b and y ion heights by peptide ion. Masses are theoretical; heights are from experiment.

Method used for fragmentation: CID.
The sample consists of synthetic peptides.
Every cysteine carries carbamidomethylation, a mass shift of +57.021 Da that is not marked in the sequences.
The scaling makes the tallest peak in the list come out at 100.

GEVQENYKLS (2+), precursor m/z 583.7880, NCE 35
187.071|6.41 (b(2))
219.134|17.94 (y(2))
286.140|10.25 (b(3))
312.671|2.56 (y(5)^2)
347.229|21.79 (y(3))
414.198|3.85 (b(4))
441.222|8.97 (y(7)^2)
474.725|15.38 (b(8)^2)
490.756|42.31 (y(8)^2)
510.292|17.94 (y(4))
531.267|100.00 (b(9)^2)
543.241|17.94 (b(5))
555.277|23.07 (y(9)^2)
624.335|15.38 (y(5))
657.284|23.07 (b(6))
753.378|30.76 (y(6))
820.347|23.07 (b(7))
881.436|24.35 (y(7))
948.442|42.31 (b(8))
980.505|5.13 (y(8))
1061.526|12.82 (b(9))

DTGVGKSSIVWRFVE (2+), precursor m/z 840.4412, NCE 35
274.103|3.00 (b(3))
373.172|6.00 (b(4))
430.193|5.00 (b(5))
550.298|16.00 (y(4))
558.288|5.00 (b(6))
625.848|6.00 (y(10)^2)
643.846|10.00 (b(12)^2)
645.320|11.00 (b(7))
654.359|13.00 (y(11)^2)
703.893|9.00 (y(12)^2)
717.380|17.00 (b(13)^2)
732.352|20.00 (b(8))
736.378|29.00 (y(5))
766.915|56.01 (b(14)^2)
782.928|100.00 (y(14)^2)
835.446|6.00 (y(6))
944.505|9.00 (b(10))
948.530|11.00 (y(7))
1035.562|24.00 (y(8))
1122.594|62.01 (y(9))
1130.584|5.00 (b(11))
1250.689|6.00 (y(10))
1286.685|3.00 (b(12))
1307.711|25.00 (y(11))

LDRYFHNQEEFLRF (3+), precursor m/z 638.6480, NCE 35
291.674|2.00 (y(4)^2)
322.187|8.00 (y(2))
356.195|1.00 (y(5)^2)
385.219|5.00 (b(3))
416.709|27.00 (b(6)^2)
420.716|2.00 (y(6)^2)
435.271|9.00 (y(3))
473.730|36.01 (b(7)^2)
484.745|4.00 (y(7)^2)
537.759|42.99 (b(8)^2)
541.767|7.00 (y(8)^2)
548.283|12.00 (b(4))
582.340|43.99 (y(4))
602.281|37.99 (b(9)^2)
610.296|100.00 (y(9)^2)
666.802|26.00 (b(10)^2)
683.831|3.00 (y(10)^2)
695.351|24.00 (b(5))
711.382|40.99 (y(5))
740.336|11.00 (b(11)^2)
765.362|4.00 (y(11)^2)
796.878|6.00 (b(12)^2)
832.410|39.99 (b(6))
840.425|43.99 (y(6))
843.413|5.00 (y(12)^2)
874.929|2.00 (b(13)^2)
900.926|12.00 (y(13)^2)
946.453|7.00 (b(7))
968.484|20.00 (y(7))
1074.512|24.00 (b(8))
1082.526|14.00 (y(8))

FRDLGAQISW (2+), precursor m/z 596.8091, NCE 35
205.097|36.01 (y(1))
292.129|64.99 (y(2))
304.177|3.00 (b(2))
394.706|8.00 (b(7)^2)
405.213|10.00 (y(3))
419.204|3.00 (b(3))
451.248|11.00 (b(8)^2)
494.764|56.98 (b(9)^2)
523.275|3.00 (y(9)^2)
532.288|12.00 (b(4))
533.272|14.00 (y(4))
589.309|5.00 (b(5))
604.309|1.00 (y(5))
660.346|18.01 (b(6))
661.330|8.00 (y(6))
774.414|3.00 (y(7))
788.405|28.00 (b(7))
889.441|3.00 (y(8))
901.489|100.00 (b(8))
988.521|74.02 (b(9))

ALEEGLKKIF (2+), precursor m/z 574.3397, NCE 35
166.086|1.00 (y(1))
185.128|12.00 (b(2))
279.170|18.99 (y(2))
314.171|7.00 (b(3))
324.726|1.00 (y(5)^2)
353.237|3.00 (y(6)^2)
371.211|1.00 (b(7)^2)
407.265|11.00 (y(3))
417.758|9.00 (y(7)^2)
435.258|7.00 (b(8)^2)
443.214|13.00 (b(4))
482.279|62.99 (y(8)^2)
491.800|100.00 (b(9)^2)
500.235|15.00 (b(5))
535.360|11.00 (y(4))
538.821|14.00 (y(9)^2)
613.319|11.00 (b(6))
648.444|8.00 (y(5))
705.466|25.00 (y(6))
741.414|6.00 (b(7))
834.508|14.00 (y(7))
869.509|50.00 (b(8))
963.551|14.00 (y(8))
982.593|10.00 (b(9))

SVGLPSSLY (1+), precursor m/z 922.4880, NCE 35
357.213|5.00 (b(4))
454.266|1.00 (b(5))
541.298|2.00 (b(6))
566.282|100.00 (y(5))
628.330|6.00 (b(7))
679.366|5.00 (y(6))
736.388|9.00 (y(7))
741.414|17.00 (b(8))

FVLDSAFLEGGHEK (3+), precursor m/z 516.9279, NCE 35
247.144|32.08 (b(2))
360.228|1.89 (b(3))
527.257|5.66 (y(5))
537.764|11.32 (y(10)^2)
595.278|30.20 (y(11)^2)
651.820|100.00 (y(12)^2)
656.300|5.66 (y(6))
701.354|11.32 (y(13)^2)
701.836|13.21 (b(13)^2)
769.384|3.78 (y(7))
780.393|1.89 (b(7))

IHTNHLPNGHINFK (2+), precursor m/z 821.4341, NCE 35
251.150|5.00 (b(2))
294.181|2.00 (y(2))
352.198|3.00 (b(3))
408.224|9.00 (y(3))
466.241|5.00 (b(4))
521.308|7.00 (y(4))
561.284|4.00 (b(10)^2)
588.817|3.00 (y(10)^2)
603.300|15.00 (b(5))
617.826|5.00 (b(11)^2)
645.839|1.00 (y(11)^2)
658.367|3.00 (y(5))
674.847|18.01 (b(12)^2)
696.363|23.00 (y(12)^2)
715.389|6.00 (y(6))
716.384|58.98 (b(6))
748.381|35.01 (b(13)^2)
764.892|15.00 (y(13)^2)
813.437|9.00 (b(7))
829.432|2.00 (y(7))
926.484|100.00 (y(8))
927.480|22.00 (b(8))
984.501|4.00 (b(9))
1039.568|22.00 (y(9))
1121.560|9.00 (b(10))
1176.627|11.00 (y(10))
1234.644|16.00 (b(11))
1290.670|12.00 (y(11))
1348.687|4.00 (b(12))
1391.718|15.00 (y(12))

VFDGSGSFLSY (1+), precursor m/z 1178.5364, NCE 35
382.197|2.33 (y(3))
419.193|2.33 (b(4))
506.225|2.33 (b(5))
529.266|2.33 (y(4))
563.246|3.49 (b(6))
616.298|2.33 (y(5))
650.278|10.47 (b(7))
673.319|5.81 (y(6))
760.351|4.65 (y(7))
797.346|36.04 (b(8))
817.373|19.76 (y(8))
910.430|100.00 (b(9))
932.400|18.60 (y(9))
997.463|60.45 (b(10))
1079.468|3.49 (y(10))

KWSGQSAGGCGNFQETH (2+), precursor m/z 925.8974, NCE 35
315.182|8.25 (b(2))
386.167|9.28 (y(3))
401.696|3.09 (b(8)^2)
402.214|6.19 (b(3))
430.206|3.09 (b(9)^2)
459.235|6.19 (b(4))
496.698|10.31 (y(8)^2)
510.222|2.06 (b(10)^2)
514.226|7.21 (y(4))
525.209|1.03 (y(9)^2)
553.720|2.06 (y(10)^2)
587.294|24.74 (b(5))
632.754|3.09 (y(12)^2)
661.294|27.83 (y(5))
669.288|7.21 (b(13)^2)
674.326|10.31 (b(6))
696.784|6.19 (y(13)^2)
725.294|12.37 (y(14)^2)
745.363|46.39 (b(7))
768.810|9.28 (y(15)^2)
775.337|16.49 (y(6))
797.839|12.37 (b(15)^2)
802.384|23.71 (b(8))
832.358|32.98 (y(7))
848.363|23.71 (b(16)^2)
859.406|17.53 (b(9))
861.850|92.77 (y(16)^2)
992.389|22.68 (y(8))
1019.436|18.55 (b(10))
1049.411|36.08 (y(9))
1076.458|13.40 (b(11))
1106.432|100.00 (y(10))
1177.469|43.31 (y(11))
1190.501|13.40 (b(12))
1264.501|47.41 (y(12))
1337.569|35.06 (b(13))
1392.560|3.09 (y(13))
1449.581|30.93 (y(14))
1465.628|31.96 (b(14))
1536.613|49.49 (y(15))
1594.670|55.66 (b(15))
1695.718|78.37 (b(16))
1722.693|2.06 (y(16))